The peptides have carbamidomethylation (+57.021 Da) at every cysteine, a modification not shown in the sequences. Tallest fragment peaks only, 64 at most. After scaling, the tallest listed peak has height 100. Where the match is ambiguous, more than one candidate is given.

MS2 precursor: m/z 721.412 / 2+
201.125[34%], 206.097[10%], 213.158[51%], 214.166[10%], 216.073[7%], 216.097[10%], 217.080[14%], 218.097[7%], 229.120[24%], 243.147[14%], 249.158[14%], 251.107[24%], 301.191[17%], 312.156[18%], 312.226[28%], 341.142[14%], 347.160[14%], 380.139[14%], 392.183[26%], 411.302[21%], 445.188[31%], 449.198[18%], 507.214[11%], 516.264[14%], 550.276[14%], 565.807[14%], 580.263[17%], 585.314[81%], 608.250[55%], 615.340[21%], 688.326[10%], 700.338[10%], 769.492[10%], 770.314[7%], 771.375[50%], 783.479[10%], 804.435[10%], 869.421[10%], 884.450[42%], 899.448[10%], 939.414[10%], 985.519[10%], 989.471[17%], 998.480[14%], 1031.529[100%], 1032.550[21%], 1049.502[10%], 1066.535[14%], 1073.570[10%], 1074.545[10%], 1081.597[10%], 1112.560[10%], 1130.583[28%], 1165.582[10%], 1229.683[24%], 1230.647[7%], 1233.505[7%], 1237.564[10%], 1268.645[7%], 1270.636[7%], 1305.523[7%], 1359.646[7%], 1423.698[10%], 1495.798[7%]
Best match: LVVVFLADHSVSR (99%)
PTMs: none
Chemical formula: C66H108N18O18
Bond coverage: 8 of 12
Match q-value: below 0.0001
Measured neutral mass: 1440.809 Da
Peak assignments:
201.125[34%] none, 206.097[10%] none, 213.158[51%] b2, 214.166[10%] none, 216.073[7%] none, 216.097[10%] none, 217.080[14%] none, 218.097[7%] none, 229.120[24%] none, 243.147[14%] none, 249.158[14%] none, 251.107[24%] none, 301.191[17%] none, 312.156[18%] none, 312.226[28%] b3, 341.142[14%] none, 347.160[14%] none, 380.139[14%] none, 392.183[26%] none, 411.302[21%] b4, 445.188[31%] none, 449.198[18%] none, 507.214[11%] none, 516.264[14%] y9 2+, 550.276[14%] none, 565.807[14%] y10 2+, 580.263[17%] none, 585.314[81%] y5, 608.250[55%] none, 615.340[21%] y11 2+, 688.326[10%] none, 700.338[10%] y6, 769.492[10%] none, 770.314[7%] none, 771.375[50%] y7, 783.479[10%] none, 804.435[10%] none, 869.421[10%] none, 884.450[42%] y8, 899.448[10%] none, 939.414[10%] none, 985.519[10%] none, 989.471[17%] none, 998.480[14%] none, 1031.529[100%] y9, 1032.550[21%] none, 1049.502[10%] none, 1066.535[14%] none, 1073.570[10%] none, 1074.545[10%] none, 1081.597[10%] b10, 1112.560[10%] none, 1130.583[28%] y10, 1165.582[10%] none, 1229.683[24%] y11, 1230.647[7%] none, 1233.505[7%] none, 1237.564[10%] none, 1268.645[7%] none, 1270.636[7%] none, 1305.523[7%] none, 1359.646[7%] none, 1423.698[10%] none, 1495.798[7%] none

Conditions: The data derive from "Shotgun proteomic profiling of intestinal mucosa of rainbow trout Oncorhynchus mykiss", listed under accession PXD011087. In terms of species, the sample is from Oncorhynchus mykiss. Digestion: trypsin. What were the spectra measured on? TripleTOF 5600.